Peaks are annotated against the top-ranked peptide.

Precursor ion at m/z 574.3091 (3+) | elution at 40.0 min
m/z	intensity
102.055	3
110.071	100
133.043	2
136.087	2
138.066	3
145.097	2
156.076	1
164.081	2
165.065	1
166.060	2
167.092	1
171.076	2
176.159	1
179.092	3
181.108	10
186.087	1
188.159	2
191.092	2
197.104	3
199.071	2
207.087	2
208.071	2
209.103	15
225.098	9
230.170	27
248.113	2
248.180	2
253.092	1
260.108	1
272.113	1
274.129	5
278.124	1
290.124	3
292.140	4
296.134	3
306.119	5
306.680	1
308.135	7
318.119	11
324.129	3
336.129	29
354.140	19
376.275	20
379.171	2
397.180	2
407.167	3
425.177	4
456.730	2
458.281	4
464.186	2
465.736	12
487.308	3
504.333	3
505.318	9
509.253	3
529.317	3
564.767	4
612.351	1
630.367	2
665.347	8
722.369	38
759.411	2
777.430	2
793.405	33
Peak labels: 376.275 y1+, 504.333 y2+, 777.430 y5+, 458.281 b1+, 529.317 b2+, 630.367 b3+, 759.411 b4+, 487.308 y2-NH3+, 612.351 b3-H2O+, 306.680 b3-H2O++, 102.055 Imm-E, 230.170 whole tag
Peptide call: (+229.16)-K(+100.02)ATEGQGSEQK(+229.16) - toss-up

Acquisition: organism=Bos taurus. The study asks how the plasma proteome of dairy cows changes during the transition from late pregnancy to early lactation, and whether it differs between over-conditioned (high body condition score) and normal cows. Plasma from 5 cows per group at days -49, +7 and +21 relative to calving was measured by TMT 10plex quantitative proteomics, with a pooled internal standard in each plex. Plasma proteins reduced (DTT), alkylated (IAA), acetone-precipitated, trypsin-digested, TMT 10plex labelled with a pooled internal standard (126); nano-LC C18 120 min gradient, Q Exactive Plus, positive mode, DDA Top8, HCD. Sample conditions: strain: Holstein; material: blood plasma. Proteins were proteolysed with trypsin. Which instrument? Q Exactive Plus.